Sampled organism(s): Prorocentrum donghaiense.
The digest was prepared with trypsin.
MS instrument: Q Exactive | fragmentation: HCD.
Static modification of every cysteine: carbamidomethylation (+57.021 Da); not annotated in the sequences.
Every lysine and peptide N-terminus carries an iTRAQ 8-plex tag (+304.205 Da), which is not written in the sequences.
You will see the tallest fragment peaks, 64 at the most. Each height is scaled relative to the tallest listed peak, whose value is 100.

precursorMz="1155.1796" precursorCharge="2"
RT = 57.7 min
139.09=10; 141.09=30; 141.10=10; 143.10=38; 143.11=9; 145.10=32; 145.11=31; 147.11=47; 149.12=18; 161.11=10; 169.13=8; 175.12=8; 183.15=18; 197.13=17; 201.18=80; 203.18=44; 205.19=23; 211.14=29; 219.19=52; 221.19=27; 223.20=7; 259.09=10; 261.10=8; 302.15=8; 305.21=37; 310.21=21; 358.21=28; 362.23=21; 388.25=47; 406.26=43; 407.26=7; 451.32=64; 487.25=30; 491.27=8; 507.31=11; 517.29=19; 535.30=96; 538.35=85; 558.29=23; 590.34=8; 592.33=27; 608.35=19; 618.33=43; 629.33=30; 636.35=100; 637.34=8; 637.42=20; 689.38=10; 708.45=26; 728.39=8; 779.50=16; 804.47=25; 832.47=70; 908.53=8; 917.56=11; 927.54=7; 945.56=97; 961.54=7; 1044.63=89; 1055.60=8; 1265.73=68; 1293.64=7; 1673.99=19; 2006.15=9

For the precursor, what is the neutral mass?
The neutral mass is 2308.345 Da, from (m/z − 1.00728) × 2.

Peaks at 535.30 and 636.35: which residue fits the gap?
The difference is 101.05, which corresponds to threonine (T), residue mass 101.05.

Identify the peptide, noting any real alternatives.
TETPVLVPLFEAAVSK
Reliability: confident, 99%

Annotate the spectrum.
169.13,int. PV-CO
183.15,int. PL-CO
197.13,int. PV
211.14,int. PL
305.21,whole tag
310.21,int. PVL
358.21,int. PLF
406.26,b1
451.32,y1
487.25,int. PLFE
507.31,a2
517.29,b2-H2O
535.30,b2
538.35,y2
558.29,int. PLFEA
608.35,a3
618.33,b3-H2O
629.33,int. PLFEAA
636.35,b3
637.42,y3
708.45,y4
779.50,y5
804.47,a5
832.47,b5
908.53,y6
917.56,a6
927.54,b6-H2O
945.56,b6
1044.63,b7
1055.60,y7
1265.73,y9
1673.99,y13

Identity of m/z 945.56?
Ion b6 is the peak at m/z 945.56: the first 6 residues (TETPVL), charge 1+.

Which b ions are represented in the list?
b1, b2, b3, b5, b6 and b7.